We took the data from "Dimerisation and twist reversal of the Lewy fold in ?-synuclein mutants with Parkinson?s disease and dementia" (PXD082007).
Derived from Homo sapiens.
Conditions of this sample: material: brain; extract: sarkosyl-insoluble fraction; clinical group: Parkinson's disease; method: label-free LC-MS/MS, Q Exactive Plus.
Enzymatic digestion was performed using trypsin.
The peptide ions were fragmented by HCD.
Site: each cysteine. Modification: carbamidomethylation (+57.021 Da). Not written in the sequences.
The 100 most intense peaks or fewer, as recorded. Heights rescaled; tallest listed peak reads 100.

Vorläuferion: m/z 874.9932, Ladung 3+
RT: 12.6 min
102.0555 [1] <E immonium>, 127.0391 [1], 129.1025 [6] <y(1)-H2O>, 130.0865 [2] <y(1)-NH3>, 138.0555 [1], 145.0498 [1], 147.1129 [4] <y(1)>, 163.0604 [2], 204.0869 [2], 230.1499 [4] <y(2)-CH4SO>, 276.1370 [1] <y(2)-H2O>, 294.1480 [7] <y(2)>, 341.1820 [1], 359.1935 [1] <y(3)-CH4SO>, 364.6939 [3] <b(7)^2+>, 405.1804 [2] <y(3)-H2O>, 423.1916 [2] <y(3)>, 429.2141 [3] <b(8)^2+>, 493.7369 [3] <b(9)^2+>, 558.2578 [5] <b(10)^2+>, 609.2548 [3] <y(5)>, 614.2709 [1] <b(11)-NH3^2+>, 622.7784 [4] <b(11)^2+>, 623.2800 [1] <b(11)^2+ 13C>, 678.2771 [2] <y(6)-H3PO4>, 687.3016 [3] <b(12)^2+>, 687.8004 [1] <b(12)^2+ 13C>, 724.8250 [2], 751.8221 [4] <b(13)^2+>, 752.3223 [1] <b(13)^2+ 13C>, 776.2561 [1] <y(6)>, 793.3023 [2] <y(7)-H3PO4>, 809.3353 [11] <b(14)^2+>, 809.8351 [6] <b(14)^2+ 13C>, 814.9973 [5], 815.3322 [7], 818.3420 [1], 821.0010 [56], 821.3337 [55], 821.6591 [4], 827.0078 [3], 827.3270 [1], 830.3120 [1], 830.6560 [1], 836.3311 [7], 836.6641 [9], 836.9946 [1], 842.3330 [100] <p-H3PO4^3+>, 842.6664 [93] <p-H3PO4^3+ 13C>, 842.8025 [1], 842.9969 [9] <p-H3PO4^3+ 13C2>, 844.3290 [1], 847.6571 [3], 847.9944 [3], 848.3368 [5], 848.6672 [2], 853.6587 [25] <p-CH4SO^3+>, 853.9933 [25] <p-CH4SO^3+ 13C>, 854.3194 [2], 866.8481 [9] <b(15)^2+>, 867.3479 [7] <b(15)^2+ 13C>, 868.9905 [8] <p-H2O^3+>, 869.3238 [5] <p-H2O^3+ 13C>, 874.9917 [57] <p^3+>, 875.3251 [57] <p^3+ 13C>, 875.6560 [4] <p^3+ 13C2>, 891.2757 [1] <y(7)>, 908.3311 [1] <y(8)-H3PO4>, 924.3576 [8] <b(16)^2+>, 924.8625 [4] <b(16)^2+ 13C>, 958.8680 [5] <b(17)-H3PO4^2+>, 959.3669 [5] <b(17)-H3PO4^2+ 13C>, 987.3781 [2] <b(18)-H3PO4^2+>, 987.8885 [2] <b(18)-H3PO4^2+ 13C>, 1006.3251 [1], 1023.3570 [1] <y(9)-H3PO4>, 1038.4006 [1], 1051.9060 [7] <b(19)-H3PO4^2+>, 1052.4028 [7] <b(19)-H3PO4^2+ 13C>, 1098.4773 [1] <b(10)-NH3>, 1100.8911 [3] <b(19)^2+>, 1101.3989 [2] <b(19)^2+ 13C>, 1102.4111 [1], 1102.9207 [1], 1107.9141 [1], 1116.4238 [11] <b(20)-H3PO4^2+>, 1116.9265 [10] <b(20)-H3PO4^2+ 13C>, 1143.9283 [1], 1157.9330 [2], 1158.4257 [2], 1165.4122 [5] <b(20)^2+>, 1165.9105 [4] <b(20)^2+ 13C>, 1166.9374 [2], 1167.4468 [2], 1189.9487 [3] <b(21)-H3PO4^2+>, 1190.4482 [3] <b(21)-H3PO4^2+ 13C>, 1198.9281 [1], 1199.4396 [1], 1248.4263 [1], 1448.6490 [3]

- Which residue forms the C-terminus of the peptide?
  That is lysine (K).

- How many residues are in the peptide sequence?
  22 residues in total.

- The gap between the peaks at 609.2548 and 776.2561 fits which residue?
  Observed 167.0013, residue mass 166.9984, matched to serine (S) with phosphorylation.

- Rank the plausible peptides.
  1. ASRRGAEEEEEEEDDDS(ph)GEEM(ox)K (prob. 0.99)

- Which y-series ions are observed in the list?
  y1, y2, y3, y5, y6 and y7.

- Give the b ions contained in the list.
  b7, b8, b9, b10, b11, b12, b13, b14, b15, b16, b19 and b20.